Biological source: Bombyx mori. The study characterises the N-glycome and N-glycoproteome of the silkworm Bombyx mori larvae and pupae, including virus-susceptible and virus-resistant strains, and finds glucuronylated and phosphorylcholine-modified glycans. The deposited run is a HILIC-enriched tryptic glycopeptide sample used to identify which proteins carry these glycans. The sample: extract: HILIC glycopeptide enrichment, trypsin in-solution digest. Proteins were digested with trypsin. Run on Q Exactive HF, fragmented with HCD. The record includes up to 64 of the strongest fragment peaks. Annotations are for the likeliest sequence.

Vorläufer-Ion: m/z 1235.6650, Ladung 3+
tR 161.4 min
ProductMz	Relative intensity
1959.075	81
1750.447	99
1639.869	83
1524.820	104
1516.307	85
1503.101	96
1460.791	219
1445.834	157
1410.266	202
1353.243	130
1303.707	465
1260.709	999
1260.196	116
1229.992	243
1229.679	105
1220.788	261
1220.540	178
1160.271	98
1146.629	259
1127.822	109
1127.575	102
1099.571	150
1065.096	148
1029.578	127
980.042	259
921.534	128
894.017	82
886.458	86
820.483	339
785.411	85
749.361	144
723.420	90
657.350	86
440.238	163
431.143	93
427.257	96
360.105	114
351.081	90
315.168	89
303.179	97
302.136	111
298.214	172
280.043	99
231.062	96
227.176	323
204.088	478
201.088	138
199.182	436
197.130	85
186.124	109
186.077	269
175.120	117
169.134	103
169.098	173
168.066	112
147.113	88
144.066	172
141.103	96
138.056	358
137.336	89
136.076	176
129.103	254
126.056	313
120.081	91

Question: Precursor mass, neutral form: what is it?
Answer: Take the m/z, subtract 1.00728, multiply what remains by 3, and you get 3703.973 Da.

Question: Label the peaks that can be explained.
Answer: y1 +R 175.120 | y3 +AG 303.179 | y4 +H 440.238 | y8 820.483 | y9 +T 921.534 | y12 +PEL 1260.709 | y14 +GK 1445.834 | y17(2+) +VLE 894.017 | y19 +GD 1959.075 | y19(2+) 980.042 | y20(2+) +V 1029.578 | y21(2+) +A 1065.096 | y22(2+) +Y 1146.629 | y24(2+) +NI 1260.196 | y25(2+) +S 1303.707 | y26(2+) +V 1353.243 | y27(2+) +N 1410.266 | y28(2+) +T 1460.791 | y29(2+) +Q 1524.820 | y31(2+) +TE 1639.869 | y33(3+) +AE 1160.271 | b2 +II 227.176 | b3 +A 298.214 | b4 +E 427.257 | b6 +TE 657.350 | b7 +Q 785.411 | b8 +T 886.458 | b10 +NV 1099.571 | y29-17(2+) 1516.307 | a2 199.182 | parent-17(3+) 1229.992 | PV-28 internal 169.134 | GK internal 186.124 | PV internal 197.130 | AE internal 201.088 | AET internal 302.136 | TNV internal 315.168 | Imm-Y 136.076

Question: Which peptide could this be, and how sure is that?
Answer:
  IIAETEQTNVSNIYAVGDVLEGKPELTPVAIHAGR (0.99)